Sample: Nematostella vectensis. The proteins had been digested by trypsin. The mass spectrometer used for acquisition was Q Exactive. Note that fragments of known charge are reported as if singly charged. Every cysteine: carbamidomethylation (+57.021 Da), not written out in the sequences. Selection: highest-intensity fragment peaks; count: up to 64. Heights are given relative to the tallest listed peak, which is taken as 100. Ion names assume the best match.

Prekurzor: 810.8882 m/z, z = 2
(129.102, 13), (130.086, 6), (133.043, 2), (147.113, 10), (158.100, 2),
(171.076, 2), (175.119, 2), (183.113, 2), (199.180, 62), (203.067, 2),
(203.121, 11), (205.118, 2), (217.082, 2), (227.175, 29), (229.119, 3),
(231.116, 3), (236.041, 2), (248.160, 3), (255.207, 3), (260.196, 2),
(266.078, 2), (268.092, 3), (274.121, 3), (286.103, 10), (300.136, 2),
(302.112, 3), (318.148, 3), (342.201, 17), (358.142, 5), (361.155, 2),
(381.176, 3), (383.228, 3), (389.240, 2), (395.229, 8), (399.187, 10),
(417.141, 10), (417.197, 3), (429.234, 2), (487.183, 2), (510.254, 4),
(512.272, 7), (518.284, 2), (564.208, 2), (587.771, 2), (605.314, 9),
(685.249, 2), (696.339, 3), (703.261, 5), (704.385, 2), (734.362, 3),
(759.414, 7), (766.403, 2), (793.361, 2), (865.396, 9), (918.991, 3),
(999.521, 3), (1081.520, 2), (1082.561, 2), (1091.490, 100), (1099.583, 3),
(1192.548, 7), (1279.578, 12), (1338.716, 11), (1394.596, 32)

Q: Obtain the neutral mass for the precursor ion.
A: It comes to 1619.762 Da, via (m/z − 1.00728) × 2.

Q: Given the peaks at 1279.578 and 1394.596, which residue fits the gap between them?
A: A residue mass of 115.027, that of aspartate (D), matches the observed gap of 115.018.

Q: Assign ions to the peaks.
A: 129.102 -> y1-H2O, 130.086 -> y1-NH3, 147.113 -> y1, 199.180 -> a2, 203.067 -> DS internal, 217.082 -> ES internal, 227.175 -> b2, 229.119 -> ID internal, 342.201 -> b3, 358.142 -> PEM internal, 389.240 -> y3, 417.197 -> IDST internal, 429.234 -> b4, 487.183 -> PEME internal, 512.272 -> b5-H2O, 518.284 -> y4, 587.771 -> y10-H2O(2+), 605.314 -> y5, 703.261 -> PEMESE internal, 734.362 -> y6, 865.396 -> y7, 1091.490 -> y9, 1192.548 -> y10, 1279.578 -> y11, 1394.596 -> y12

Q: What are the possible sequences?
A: LIDSTPEMESEIEK (confident, 98%)